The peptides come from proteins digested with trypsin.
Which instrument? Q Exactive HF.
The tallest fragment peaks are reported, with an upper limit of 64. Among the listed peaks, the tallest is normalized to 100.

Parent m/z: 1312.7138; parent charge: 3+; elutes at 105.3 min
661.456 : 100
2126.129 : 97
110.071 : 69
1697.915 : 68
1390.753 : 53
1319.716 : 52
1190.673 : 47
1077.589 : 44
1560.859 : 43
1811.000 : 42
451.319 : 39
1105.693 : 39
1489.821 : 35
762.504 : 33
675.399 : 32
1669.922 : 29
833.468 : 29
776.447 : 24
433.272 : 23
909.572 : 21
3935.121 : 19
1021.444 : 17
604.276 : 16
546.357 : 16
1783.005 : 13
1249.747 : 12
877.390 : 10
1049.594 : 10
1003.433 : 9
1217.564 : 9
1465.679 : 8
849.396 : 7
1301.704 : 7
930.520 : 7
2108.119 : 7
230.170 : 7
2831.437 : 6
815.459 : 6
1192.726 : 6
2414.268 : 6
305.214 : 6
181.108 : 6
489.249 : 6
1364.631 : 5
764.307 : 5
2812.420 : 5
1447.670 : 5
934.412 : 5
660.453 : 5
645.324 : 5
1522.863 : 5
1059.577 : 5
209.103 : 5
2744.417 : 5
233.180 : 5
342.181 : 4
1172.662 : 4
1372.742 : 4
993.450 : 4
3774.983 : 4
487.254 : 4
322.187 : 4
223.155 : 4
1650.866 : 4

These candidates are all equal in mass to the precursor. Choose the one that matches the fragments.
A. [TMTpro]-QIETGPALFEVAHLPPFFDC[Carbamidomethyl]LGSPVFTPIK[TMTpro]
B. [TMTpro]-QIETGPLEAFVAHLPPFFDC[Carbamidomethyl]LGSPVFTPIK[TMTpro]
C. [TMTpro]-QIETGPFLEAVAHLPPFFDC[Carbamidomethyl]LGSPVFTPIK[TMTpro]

[TMTpro]-QIETGPFLEAVAHLPPFFDC[Carbamidomethyl]LGSPVFTPIK[TMTpro], labeled C.

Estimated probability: 0.99
Annotation: 661.456: y3; 2126.129: y16; 110.071: immonium H; 1697.915: b13; 1390.753: b10; 1319.716: b9; 1190.673: b8; 1077.589: b7; 1560.859: b12; 1811.000: b14; 451.319: y1; 1105.693: y7; 1489.821: b11; 762.504: y4; 675.399: b3; 1669.922: a13; 833.468: b5; 776.447: b4; 433.272: b1; 909.572: y5; 604.276: int. PPFFD; 546.357: b2; 1783.005: a14; 1249.747: y9; 1049.594: a7; 1301.704: b9-H2O; 930.520: b6; 2108.119: y16-H2O; 2831.437: b23; 815.459: b5-H2O; 1192.726: y8; 2414.268: b19; 305.214: tag ion; 181.108: int. AH-CO; 489.249: int. PPFF; 764.307: int. PPFFDC[Carbamidomethyl]; 1522.863: y11; 1059.577: b7-H2O; 209.103: int. AH; 2744.417: b22; 342.181: int. PPF; 1172.662: b8-H2O; 1372.742: b10-H2O; 487.254: int. PFLE; 322.187: int. AHL